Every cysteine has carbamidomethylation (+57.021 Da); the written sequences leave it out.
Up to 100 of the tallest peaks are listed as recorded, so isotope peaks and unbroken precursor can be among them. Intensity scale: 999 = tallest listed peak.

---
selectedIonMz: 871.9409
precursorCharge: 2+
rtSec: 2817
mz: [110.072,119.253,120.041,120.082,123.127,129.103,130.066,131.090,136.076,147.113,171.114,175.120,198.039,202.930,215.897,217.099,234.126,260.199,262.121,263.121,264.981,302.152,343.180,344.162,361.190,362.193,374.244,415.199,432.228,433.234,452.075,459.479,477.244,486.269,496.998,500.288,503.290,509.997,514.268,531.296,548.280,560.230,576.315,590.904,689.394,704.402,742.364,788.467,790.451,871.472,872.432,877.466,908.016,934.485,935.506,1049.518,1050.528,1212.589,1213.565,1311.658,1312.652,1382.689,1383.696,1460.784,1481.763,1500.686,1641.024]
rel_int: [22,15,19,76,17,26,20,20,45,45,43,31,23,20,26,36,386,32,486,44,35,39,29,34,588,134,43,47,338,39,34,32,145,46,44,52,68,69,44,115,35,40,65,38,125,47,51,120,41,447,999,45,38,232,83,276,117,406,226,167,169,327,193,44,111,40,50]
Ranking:
1. NFVAVYDGSSSIENLK (prob. 99%)
Monoisotopic mass: 1741.8523 Da
Intensity explained: 59%
Bond coverage: 12 of 15
Organism: Homo sapiens
Neutral mass: 1741.867 Da
Residues whose order the peaks leave open: N1-F2, S10-I12
Annotation:
y1 147.11
y2 260.20
y3 374.24
y4 503.29
y7 790.45
y8 877.47
y9 934.49
y10 1049.52
y11 1212.59
y12 1311.66
y13 1382.69
y14 1481.76
b2 262.12
b3 361.19
b4 432.23
b5 531.30
y1-H2O 129.10
b3-H2O 343.18
b3-NH3 344.16
b4-NH3 415.20
b5-NH3 514.27
a2 234.13
int. VA 171.11
Imm-F 120.08
Imm-Y 136.08
b3+i 362.19
b4+i 433.23
y10+i 1050.53
y12+i 1312.65
y13+i 1383.70

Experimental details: Source organism: Homo sapiens. The protease here was trypsin. Fragmentation method: HCD.